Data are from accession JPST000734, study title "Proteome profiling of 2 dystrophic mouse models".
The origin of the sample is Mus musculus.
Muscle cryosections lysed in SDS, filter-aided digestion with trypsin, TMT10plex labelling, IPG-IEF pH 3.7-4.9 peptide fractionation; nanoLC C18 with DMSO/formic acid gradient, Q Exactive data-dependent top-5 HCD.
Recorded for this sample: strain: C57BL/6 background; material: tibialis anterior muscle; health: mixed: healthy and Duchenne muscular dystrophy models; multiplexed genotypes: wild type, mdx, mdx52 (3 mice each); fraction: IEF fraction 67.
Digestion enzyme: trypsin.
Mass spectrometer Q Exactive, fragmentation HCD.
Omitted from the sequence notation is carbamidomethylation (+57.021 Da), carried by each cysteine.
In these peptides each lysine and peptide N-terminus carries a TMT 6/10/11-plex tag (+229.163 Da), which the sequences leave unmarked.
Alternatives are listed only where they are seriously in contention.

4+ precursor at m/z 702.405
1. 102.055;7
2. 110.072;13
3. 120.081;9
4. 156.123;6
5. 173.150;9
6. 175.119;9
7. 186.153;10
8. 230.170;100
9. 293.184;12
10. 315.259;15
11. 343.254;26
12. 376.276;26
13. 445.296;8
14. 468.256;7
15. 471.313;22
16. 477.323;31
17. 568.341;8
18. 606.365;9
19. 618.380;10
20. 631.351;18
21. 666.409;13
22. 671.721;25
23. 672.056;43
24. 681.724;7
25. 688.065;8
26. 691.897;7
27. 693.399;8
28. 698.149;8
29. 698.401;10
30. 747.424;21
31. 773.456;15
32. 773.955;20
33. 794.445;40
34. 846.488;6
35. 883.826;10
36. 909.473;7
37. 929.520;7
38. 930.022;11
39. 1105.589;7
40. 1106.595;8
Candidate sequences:
1. LQFEVQKVDRPVDTSETK - very strong, 99%
Mods: only the fixed ones | Formula: C116[13C]12H211N28[15N]3O38 | Theoretical neutral mass: 2805.5845 Da | Source protein: Titin (Ttn, A2ASS6)
Matched peaks: 376.276 -> y(1), 477.323 -> y(2), 606.365 -> y(3), 693.399 -> y(4), 794.445 -> y(5), 909.473 -> y(6), 1105.589 -> y(8), 631.351 -> y(9)^2+, 343.254 -> b(1), 471.313 -> b(2), 618.380 -> b(3), 747.424 -> b(4), 846.488 -> b(5), 666.409 -> b(7)^2+, 773.456 -> b(9)^2+, 671.721 -> b(13)^3+, 315.259 -> a(1), 698.149 -> p-NH3^4+, 468.256 -> int(VDRP), 102.055 -> imm. E, 120.081 -> imm. F, 230.170 -> whole tag, 672.056 -> b(13)^3+ iso1, 698.401 -> p-NH3^4+ iso1, 773.955 -> b(9)^2+ iso1, 1106.595 -> y(8) iso1